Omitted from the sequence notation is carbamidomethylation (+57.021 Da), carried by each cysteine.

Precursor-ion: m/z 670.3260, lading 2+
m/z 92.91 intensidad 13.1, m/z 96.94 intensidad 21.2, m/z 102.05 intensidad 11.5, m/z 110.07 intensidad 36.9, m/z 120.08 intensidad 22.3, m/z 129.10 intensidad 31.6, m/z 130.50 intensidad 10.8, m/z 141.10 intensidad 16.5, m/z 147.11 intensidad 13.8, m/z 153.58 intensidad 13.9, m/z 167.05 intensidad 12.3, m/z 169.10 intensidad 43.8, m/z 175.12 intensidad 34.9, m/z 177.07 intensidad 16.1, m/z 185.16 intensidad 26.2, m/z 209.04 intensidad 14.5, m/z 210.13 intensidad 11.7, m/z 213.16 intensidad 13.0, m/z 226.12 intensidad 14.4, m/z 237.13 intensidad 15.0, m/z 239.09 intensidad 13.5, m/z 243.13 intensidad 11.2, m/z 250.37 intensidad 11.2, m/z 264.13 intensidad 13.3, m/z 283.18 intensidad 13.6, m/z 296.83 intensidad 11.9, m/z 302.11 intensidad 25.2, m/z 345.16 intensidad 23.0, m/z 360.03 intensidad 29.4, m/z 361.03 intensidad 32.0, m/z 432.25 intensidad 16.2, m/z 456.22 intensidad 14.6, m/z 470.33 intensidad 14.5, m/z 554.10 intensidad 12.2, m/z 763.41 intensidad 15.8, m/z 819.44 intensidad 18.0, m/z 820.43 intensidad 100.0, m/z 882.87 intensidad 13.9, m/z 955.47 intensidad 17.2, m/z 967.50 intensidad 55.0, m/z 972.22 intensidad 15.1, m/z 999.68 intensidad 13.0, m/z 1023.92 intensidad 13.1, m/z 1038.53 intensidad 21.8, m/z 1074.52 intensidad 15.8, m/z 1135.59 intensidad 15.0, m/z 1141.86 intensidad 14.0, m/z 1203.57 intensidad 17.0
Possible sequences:
- M[Oxidation]GPAFGSMLLSGR | 0.99
Formula: C57H94N16O17S2 | Precursor mass error: -3.7 ppm | Cleavages seen: 7 of 12 | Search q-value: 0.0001 | Source protein: Thiamine thiazole synthase (thi4, A0A0K2G8T3) | Residues: 241-253 | Observed mass: 1338.637 Da | Order not fixed by the main ion series: M1-G2, S7-L9, L10-G12
Matched peaks: y_8 = 820.43 | y_9 = 967.50 | y_1 = 175.12 | b_3 = 302.11 | imm F = 120.08 | y_10 = 1038.53 | y_4 = 432.25 | a_2 = 177.07 | y_7 = 763.41 | y_11 = 1135.59 | b_5-CH4SO = 456.22 | internal GPA = 226.12

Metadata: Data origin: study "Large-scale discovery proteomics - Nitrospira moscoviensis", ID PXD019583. The sample was prepared from Nitrospira moscoviensis. Sample details: run type: fraction series; strain: M-1; genome: NZ_CP011801.1; material: cells; medium: NOB mineral salts medium with nitrite; setting: membrane bioreactor, steady state; extract: soluble protein fraction, high pH reversed-phase fractionated; fraction: high pH fraction 7. The proteins underwent trypsin digestion. Data were collected on Q Exactive.